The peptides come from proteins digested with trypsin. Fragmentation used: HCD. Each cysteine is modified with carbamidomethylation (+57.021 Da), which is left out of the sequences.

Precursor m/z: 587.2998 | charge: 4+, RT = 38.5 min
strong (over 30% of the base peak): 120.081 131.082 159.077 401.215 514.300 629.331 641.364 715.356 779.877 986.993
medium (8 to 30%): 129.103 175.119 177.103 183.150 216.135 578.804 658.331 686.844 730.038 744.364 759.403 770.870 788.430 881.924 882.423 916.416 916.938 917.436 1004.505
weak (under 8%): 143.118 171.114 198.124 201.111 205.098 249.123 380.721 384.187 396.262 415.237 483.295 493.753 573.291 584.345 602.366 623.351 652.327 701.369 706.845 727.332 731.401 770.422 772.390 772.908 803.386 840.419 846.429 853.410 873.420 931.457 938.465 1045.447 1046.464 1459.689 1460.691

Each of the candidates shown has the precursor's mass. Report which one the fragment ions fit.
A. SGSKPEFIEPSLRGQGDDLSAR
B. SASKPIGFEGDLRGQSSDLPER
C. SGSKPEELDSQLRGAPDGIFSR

Selected: B, SASKPIGFEGDLRGQSSDLPER.

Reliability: confident, 99%
Marked peaks:
  120.08 imm F
  131.08 a2
  143.12 int. IG-CO
  159.08 b2
  171.11 int. IG
  175.12 y1
  177.10 int. GF-CO
  198.12 int. SK-H2O
  201.11 y3++
  205.10 int. GF
  216.14 int. SK
  384.19 y3-NH3
  396.26 int. KPIG
  401.22 y3
  415.24 int. PIGF
  514.30 y4
  573.29 b17+++
  584.35 b6
  623.35 b7-H2O
  629.33 y5
  641.36 b7
  658.33 y18+++
  686.84 y12++
  706.85 y13-NH3++
  715.36 y13++
  730.04 y20+++
  770.42 b8-H2O
  770.87 y14-H2O++
  779.88 y14++
  788.43 b8
  803.39 y7
  853.41 y15++
  881.92 y16++
  882.42 y16++ M+1
  916.94 b18++
  917.44 b18++ M+1
  931.46 y8
  938.47 y17++
  986.99 y18++